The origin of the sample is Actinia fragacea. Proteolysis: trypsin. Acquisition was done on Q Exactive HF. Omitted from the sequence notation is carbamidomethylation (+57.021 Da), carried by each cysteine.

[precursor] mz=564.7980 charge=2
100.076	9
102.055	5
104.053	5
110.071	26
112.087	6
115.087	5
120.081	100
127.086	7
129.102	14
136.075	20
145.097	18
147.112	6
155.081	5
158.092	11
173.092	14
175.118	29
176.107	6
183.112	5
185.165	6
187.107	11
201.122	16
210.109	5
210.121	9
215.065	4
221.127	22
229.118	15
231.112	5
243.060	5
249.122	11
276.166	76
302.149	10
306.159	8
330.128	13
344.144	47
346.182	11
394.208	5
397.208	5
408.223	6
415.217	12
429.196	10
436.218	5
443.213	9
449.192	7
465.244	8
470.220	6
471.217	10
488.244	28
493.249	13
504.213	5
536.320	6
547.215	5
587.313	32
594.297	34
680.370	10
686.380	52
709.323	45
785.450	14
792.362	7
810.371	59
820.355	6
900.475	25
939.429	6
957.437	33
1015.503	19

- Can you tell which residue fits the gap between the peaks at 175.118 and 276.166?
  For a gap of 101.048, the match is threonine (T), with residue mass 101.048.

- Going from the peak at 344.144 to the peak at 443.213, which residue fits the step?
  A difference of 99.069 is observed; it matches valine (V), residue mass 99.068.

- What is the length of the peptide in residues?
  It has 10 residues.

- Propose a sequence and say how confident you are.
  1) IDDVVVPDTR | 0.99

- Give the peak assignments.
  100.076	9 [none]
102.055	5 [none]
104.053	5 [none]
110.071	26 [none]
112.087	6 [Imm-R-NH3]
115.087	5 [none]
120.081	100 [none]
127.086	7 [none]
129.102	14 [none]
136.075	20 [none]
145.097	18 [none]
147.112	6 [none]
155.081	5 [none]
158.092	11 [y1-NH3]
173.092	14 [none]
175.118	29 [y1]
176.107	6 [none]
183.112	5 [none]
185.165	6 [none]
187.107	11 [none]
201.122	16 [a2]
210.109	5 [none]
210.121	9 [none]
215.065	4 [none]
221.127	22 [none]
229.118	15 [b2]
231.112	5 [none]
243.060	5 [none]
249.122	11 [none]
276.166	76 [y2]
302.149	10 [none]
306.159	8 [none]
330.128	13 [int DDV]
344.144	47 [b3]
346.182	11 [none]
394.208	5 [none]
397.208	5 [none]
408.223	6 [none]
415.217	12 [a4]
429.196	10 [int DDVV]
436.218	5 [none]
443.213	9 [b4]
449.192	7 [none]
465.244	8 [none]
470.220	6 [none]
471.217	10 [y4-NH3]
488.244	28 [y4]
493.249	13 [none]
504.213	5 [none]
536.320	6 [none]
547.215	5 [none]
587.313	32 [y5]
594.297	34 [none]
680.370	10 [none]
686.380	52 [y6]
709.323	45 [none]
785.450	14 [y7]
792.362	7 [none]
810.371	59 [none]
820.355	6 [none]
900.475	25 [y8]
939.429	6 [none]
957.437	33 [none]
1015.503	19 [y9]